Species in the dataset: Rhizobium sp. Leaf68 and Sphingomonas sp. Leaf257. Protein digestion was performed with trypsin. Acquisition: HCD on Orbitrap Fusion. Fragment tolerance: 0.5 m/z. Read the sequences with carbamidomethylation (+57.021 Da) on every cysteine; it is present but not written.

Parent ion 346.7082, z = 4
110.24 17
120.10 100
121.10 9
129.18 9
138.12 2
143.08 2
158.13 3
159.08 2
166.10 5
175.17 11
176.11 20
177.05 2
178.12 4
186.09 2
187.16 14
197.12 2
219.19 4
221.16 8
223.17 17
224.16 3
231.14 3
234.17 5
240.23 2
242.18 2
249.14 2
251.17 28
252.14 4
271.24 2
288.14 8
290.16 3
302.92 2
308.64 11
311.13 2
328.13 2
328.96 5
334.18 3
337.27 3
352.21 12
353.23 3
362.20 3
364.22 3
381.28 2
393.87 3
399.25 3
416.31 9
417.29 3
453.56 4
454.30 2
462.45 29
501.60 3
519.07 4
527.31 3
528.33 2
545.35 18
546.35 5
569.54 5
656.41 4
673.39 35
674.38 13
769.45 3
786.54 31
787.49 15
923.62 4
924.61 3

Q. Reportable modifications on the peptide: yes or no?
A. None to report.

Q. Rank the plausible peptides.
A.
- VFTLHLKEQLR: 99%

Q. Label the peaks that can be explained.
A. 175.17 -> y1, 288.14 -> y2, 416.31 -> y3, 545.35 -> y4, 673.39 -> y5, 337.27 -> y5^2, 786.54 -> y6, 393.87 -> y6^2, 923.62 -> y7, 462.45 -> y7^2, 308.64 -> y7^3, 519.07 -> y8^2, 569.54 -> y9^2, 158.13 -> y1-NH3, 271.24 -> y2-NH3, 399.25 -> y3-NH3, 527.31 -> y4-H2O, 656.41 -> y5-NH3, 219.19 -> a2, 110.24 -> immonium H, 120.10 -> immonium F, 417.29 -> y3 isotope, 546.35 -> y4 isotope, 674.38 -> y5 isotope, 787.49 -> y6 isotope, 924.61 -> y7 isotope